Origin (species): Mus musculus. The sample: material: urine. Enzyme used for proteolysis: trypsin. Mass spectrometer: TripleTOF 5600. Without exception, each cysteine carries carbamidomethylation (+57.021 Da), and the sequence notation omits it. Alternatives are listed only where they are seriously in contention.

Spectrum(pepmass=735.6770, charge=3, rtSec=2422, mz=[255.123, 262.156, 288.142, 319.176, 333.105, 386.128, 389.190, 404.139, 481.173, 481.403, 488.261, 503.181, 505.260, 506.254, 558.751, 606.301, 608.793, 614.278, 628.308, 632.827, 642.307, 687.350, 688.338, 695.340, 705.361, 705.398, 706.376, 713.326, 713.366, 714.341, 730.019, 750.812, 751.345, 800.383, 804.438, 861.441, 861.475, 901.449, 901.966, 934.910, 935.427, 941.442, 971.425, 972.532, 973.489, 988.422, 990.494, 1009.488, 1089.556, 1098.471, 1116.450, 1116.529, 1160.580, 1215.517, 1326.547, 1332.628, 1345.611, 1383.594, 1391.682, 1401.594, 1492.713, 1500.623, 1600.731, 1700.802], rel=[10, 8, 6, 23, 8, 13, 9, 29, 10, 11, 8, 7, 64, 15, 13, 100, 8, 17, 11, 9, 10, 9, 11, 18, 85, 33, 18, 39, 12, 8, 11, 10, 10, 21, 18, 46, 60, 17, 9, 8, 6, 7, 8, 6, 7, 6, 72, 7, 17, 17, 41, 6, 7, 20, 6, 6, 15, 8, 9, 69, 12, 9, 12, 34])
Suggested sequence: GDSGSPLVCGDAVEGVVTWGSR
Assignment confidence: firm
Other possibilities: -
Modified residues: only the fixed ones
Calculated monoisotopic mass: 2204.0168 Da
Matched intensity: 61%
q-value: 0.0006
Protein: Complement factor D (Cfd, P03953)
Residues: 207-228
Organism: Mus musculus
Observed mass: 2204.009 Da
Interpreted peaks:
y3: 319.176
b5-H2O: 386.128
b5: 404.139
y4: 505.260
y5: 606.301
b7: 614.278
y6-H2O: 687.350
y6-NH3: 688.338
b8-H2O: 695.340
y6: 705.361
y7: 804.438
y8: 861.441
y17^2: 901.449
y19^2: 973.489
y9: 990.494
y10: 1089.556
b12-H2O: 1098.471
b12: 1116.450
b13: 1215.517
b14-H2O: 1326.547
y13: 1332.628
b15-H2O: 1383.594
b15: 1401.594
y14: 1492.713
b18: 1700.802